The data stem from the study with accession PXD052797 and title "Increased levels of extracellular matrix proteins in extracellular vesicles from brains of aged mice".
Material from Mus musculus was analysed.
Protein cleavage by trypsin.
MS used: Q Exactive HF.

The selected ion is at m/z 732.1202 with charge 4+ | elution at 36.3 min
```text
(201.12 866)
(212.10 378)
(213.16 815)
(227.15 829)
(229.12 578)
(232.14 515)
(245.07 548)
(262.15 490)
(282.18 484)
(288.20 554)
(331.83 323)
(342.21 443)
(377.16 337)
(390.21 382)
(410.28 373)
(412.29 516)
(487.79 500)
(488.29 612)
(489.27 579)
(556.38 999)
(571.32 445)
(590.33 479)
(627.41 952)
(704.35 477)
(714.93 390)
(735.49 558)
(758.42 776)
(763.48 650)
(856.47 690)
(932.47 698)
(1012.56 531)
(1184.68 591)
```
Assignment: IVEFLQSFDEITAM(ox)TGDGVNDAPALKK
Probability: 90%
Alternatives: none close
PTMs: oxidation on M14
Chemical formula: C129H205N31O44S
Calculated mass: 2924.4477 Da
Error: +1.4 ppm
Explained intensity: 32%
Bond coverage: 7 of 26
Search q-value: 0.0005
Source protein: Sarcoplasmic/endoplasmic reticulum calcium ATPase 2 (Atp2a2, O55143)
Position in protein: 686-712
Protein's organism: Mus musculus
Residues whose order the peaks leave open: I1-V2, L5-D17, G18-V19, N20-D21, P23-K27
Annotated peaks: b2 213.16; PAL internal 282.18; b3 342.21; PALK internal 410.28; b4 489.27; y5 556.38; y6 627.41; y8 856.47; y10 1012.56